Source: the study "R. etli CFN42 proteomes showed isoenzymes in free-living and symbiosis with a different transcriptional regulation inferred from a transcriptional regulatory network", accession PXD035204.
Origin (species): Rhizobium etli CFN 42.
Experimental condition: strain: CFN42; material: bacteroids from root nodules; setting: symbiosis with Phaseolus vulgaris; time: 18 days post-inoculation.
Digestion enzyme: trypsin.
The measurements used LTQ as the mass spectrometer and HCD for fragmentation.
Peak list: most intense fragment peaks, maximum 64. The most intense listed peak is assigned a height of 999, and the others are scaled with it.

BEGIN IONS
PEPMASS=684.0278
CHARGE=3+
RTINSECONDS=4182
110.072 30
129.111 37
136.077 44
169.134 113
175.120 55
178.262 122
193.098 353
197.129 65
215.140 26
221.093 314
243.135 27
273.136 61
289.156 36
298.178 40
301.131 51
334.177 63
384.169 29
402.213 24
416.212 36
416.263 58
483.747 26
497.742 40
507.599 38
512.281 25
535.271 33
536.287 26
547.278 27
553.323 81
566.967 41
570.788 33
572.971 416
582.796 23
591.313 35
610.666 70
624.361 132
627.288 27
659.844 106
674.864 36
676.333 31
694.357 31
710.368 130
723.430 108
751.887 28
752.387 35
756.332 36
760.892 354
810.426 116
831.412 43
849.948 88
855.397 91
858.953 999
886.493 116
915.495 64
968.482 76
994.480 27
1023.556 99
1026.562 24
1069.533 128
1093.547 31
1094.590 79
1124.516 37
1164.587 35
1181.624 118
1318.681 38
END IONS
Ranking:
1) GYLPVTTHSAHYVAHAGLR [high, 99%]
Calculated monoisotopic mass: 2049.0544 Da; Error: +3.5 ppm; Intensity explained: 79%; Bonds covered: 15 of 18; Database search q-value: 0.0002
Labelled peaks: y_16(2+) (858.953) | y_16(3+) (572.971) | y_14(2+) (760.892) | a_2 (193.098) | b_2 (221.093) | y_6 (624.361) | y_13(2+) (710.368) | y_11 (1181.624) | y_15(2+) (810.426) | y_8 (886.493) | PV-28 internal (169.134) | y_7 (723.430) | y_12(2+) (659.844) | y_9 (1023.556) | y_16-18(2+) (849.948) | y_5 (553.323) | y_10 (1094.590) | y_17(3+) (610.666) | PV internal (197.129) | y_17(2+) (915.495) | b_3 (334.177) | HY-28 internal (273.136) | y_4 (416.263) | y_1 (175.120) | HY internal (301.131) | imm Y (136.077) | PVT internal (298.178) | y_12 (1318.681) | y_11(2+) (591.313) | b_11 (1164.587) | y_14-18(2+) iso1 (752.387) | imm H (110.072) | y_14-18(2+) (751.887) | PVTTH internal (536.287) | y_9(2+) (512.281) | b_11(2+) (582.796)